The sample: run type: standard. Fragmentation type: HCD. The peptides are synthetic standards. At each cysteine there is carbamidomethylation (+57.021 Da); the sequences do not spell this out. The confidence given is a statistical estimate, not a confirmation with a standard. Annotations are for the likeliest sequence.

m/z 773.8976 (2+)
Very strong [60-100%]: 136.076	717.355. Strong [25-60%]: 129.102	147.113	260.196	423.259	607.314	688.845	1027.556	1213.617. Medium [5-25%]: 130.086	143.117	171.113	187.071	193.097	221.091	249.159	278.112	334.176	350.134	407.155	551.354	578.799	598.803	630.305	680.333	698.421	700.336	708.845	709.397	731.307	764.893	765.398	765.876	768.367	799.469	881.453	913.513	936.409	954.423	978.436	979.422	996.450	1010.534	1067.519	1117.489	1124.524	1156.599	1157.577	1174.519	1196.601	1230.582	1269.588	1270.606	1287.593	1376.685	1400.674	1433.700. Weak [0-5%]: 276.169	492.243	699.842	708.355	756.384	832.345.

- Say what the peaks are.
  136.08 [Imm-Y]; 717.36 [y12++]; 1213.62 [y10+]; 147.11 [y1+]; 688.85 [y11++]; 607.31 [y10++]; 129.10 [y1-H2O+]; 423.26 [y3+]; 1027.56 [y8+]; 260.20 [y2+]; 1287.59 [b11+]; 551.35 [y4+]; 1433.70 [y12+]; 130.09 [y1-NH3+]; 1156.60 [y9+]; 221.09 [int. GY]; 193.10 [int. GY-CO]; 698.42 [y5+]; 799.47 [y6+]; 765.40 [precursor-H2O++ 13C]; 913.51 [y7+]; 680.33 [y11-NH3++]; 171.11 [b2+]; 764.89 [precursor-H2O++]; 1196.60 [y10-NH3+]; 1400.67 [b12+]; 708.85 [y12-NH3++]; 1376.69 [y11+]; 278.11 [int. GYG]; 1010.53 [y8-NH3+]; 187.07 [int. GE]; 598.80 [y10-NH3++]; 1269.59 [b11-H2O+]; 578.80 [y9++]; 350.13 [int. YGE]; 978.44 [b9-H2O+]; 334.18 [b3+]; 407.16 [int. GYGE]; 979.42 [b9-NH3+]; 143.12 [a2+]; 708.36 [y12-H2O++]; 276.17 [int. FK]; 832.35 [b8-NH3+]

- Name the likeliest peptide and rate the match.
  IGYGENNTFKYIK (0.99)

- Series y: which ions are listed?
  y1, y2, y3, y4, y5, y6, y7, y8, y9, y10, y11 and y12.

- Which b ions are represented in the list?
  b2, b3, b11 and b12.